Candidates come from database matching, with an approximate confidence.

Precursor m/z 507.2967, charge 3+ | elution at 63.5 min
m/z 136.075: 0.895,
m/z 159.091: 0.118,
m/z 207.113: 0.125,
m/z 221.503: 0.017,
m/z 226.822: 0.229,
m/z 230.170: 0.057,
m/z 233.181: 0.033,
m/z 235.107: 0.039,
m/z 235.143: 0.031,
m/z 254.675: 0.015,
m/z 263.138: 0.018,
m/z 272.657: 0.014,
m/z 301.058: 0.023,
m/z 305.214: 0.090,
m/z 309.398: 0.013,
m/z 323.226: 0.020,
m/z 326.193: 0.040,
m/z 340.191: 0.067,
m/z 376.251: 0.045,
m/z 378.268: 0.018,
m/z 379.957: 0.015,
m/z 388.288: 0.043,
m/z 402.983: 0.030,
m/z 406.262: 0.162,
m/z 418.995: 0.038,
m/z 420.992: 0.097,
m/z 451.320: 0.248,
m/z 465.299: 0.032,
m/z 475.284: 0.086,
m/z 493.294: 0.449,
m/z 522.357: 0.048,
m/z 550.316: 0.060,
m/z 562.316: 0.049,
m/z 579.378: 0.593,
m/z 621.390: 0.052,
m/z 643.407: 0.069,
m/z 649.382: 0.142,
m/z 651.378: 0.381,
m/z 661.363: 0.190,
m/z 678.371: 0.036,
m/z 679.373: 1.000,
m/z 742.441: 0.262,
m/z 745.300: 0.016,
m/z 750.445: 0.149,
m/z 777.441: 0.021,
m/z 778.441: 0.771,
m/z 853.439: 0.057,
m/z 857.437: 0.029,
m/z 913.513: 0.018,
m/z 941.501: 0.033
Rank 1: (tmtpro)-TSWVYAGK(tmtpro)
P(correct): 99%
Lower-ranked matches: none found
Modifications: a TMTpro tag on the N-terminus and a TMTpro tag on K8
Calculated monoisotopic mass: 1518.8692 Da
Error: -0.6 ppm
Intensity explained: 81%
Bond coverage: 7 of 7
Measured neutral mass: 1518.868 Da
Ion assignments: 136.075 -> Y immonium; 159.091 -> W immonium; 207.113 -> internal YA-CO; 235.107 -> internal YA; 235.143 -> internal VY-CO; 254.675 -> y2++; 263.138 -> internal VY; 305.214 -> cleaved tag; 378.268 -> a1; 406.262 -> b1; 451.320 -> y1; 465.299 -> a2; 475.284 -> b2-H2O; 493.294 -> b2; 579.378 -> y3; 651.378 -> a3; 661.363 -> b3-H2O; 679.373 -> b3; 742.441 -> y4; 750.445 -> a4; 778.441 -> b4; 913.513 -> a5; 941.501 -> b5

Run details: The peptides come from proteins digested with trypsin. Mass spectrometer used: Orbitrap Fusion Lumos.